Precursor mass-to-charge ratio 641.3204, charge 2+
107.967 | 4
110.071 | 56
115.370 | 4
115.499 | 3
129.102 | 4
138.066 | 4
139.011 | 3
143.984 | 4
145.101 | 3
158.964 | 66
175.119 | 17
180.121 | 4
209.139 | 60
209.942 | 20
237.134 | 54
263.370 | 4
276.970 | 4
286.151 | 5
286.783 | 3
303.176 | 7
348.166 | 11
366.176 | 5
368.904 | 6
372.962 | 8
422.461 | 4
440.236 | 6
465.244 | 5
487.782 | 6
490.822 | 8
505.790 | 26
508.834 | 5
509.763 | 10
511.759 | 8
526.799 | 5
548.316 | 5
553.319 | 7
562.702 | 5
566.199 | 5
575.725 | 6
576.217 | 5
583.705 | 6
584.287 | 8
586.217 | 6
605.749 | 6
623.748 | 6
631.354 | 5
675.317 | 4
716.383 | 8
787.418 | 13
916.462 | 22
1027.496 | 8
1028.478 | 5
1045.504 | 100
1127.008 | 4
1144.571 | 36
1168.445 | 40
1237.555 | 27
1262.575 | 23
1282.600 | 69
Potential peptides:
  HVEEAYIHQR, probability 99%
PTMs: none
Chemical formula: C56H84N18O17
Calculated mass: 1280.6262 Da
Precursor mass error: +0.0 ppm
From protein: Cell division cycle protein 48 homolog AF_1297 (NCAV_1715, A0A2K5ATA1)
Residues: 687-696
Taxon: Candidatus Nitrosocaldus
Observed mass: 1280.626 Da
Order not fixed by the main ion series: none
Fragment ions: 110.071: imm(H), 175.119: y1, 209.139: a2, 237.134: b2, 286.151: y2-NH3, 303.176: y2, 348.166: b3-H2O, 366.176: b3, 440.236: y3, 553.319: y4, 716.383: y5, 787.418: y6, 916.462: y7, 1027.496: y8-H2O, 1028.478: y8-NH3, 1045.504: y8, 1144.571: y9

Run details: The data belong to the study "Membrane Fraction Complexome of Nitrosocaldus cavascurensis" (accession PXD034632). The material is from Candidatus Nitrosocaldus cavascurensis. Experimental condition: material: cell membrane fraction; medium: freshwater medium with 1 mM ammonium chloride and 1 mM pyruvate; setting: bioreactor batch culture at 68 °C, pH 7.0; extract: n-dodecyl-beta-D-maltoside solubilized membrane proteins, blue-native PAGE gel bands. The peptides come from proteins digested with trypsin. Instrument | Q Exactive HF. Note that fragments of known charge are reported as if singly charged.